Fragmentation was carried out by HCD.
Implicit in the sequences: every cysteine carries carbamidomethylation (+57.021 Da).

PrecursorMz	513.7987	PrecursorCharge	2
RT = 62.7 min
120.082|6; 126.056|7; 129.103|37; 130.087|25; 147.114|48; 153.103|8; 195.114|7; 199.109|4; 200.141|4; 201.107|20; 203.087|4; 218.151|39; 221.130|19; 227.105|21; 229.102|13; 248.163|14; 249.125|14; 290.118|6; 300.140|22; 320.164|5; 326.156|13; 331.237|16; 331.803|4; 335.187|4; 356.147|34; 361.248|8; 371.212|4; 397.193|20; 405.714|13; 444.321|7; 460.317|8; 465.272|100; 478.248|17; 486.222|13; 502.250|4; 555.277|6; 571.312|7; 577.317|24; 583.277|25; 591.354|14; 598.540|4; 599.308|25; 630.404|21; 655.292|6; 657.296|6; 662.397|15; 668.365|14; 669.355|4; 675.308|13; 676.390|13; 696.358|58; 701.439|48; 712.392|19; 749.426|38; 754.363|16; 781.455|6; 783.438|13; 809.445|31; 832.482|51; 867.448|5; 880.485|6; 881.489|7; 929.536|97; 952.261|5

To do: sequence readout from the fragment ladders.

The precursor at m/z 513.7987 with charge 2+ has a neutral mass of 1025.583 Da.

y ions read from the C-terminal end; the starting point is water plus a proton (19.018):
y1 147.114: +128.096 = K
y2 218.151: +71.037 = A
y3 331.237: +113.086 = L/I
y4 444.321: +113.084 = L/I
y5 630.404: +186.083 = W
y6 701.439: +71.035 = A
y7 832.482: +131.043 = M
y8 929.536: +97.054 = P
MH+ minus the last y ion: 97.05 = P

b ladder, read from the N-terminal end, beginning with a proton (1.007):
b2 195.114: +194.107 = maybe P + P
b3 326.156: +131.042 = M
b4 397.193: +71.037 = A
b5 583.277: +186.084 = W
b6 696.358: +113.081 = L/I
b7 809.445: +113.087 = L/I
b8 880.485: +71.040 = A
From the last b ion to the whole peptide (MH+ - H2O): 128.09 = K

The matched peptide reads PPMAWLLAK and has a calculated mass of 1025.573 Da. The ladders do not distinguish L from I.

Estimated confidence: high
Assignments: y1-18 129.103; y1-17 130.087; y1 147.114; b2 195.114; y2-18 200.141; internal-PM-28 201.107; internal-MA 203.087; y2 218.151; internal-PM 229.102; internal-PMA 300.140; b3 326.156; y3 331.237; internal-AWL 371.212; b4 397.193; y4 444.321; y8(2+) 465.272; internal-PMAW 486.222; internal-MAWL 502.250; a5 555.277; b5 583.277; internal-PMAWL 599.308; y5 630.404; a6 668.365; b6 696.358; y6 701.439; internal-PMAWLL 712.392; a7 781.455; b7 809.445; y7 832.482; b8 880.485; y8 929.536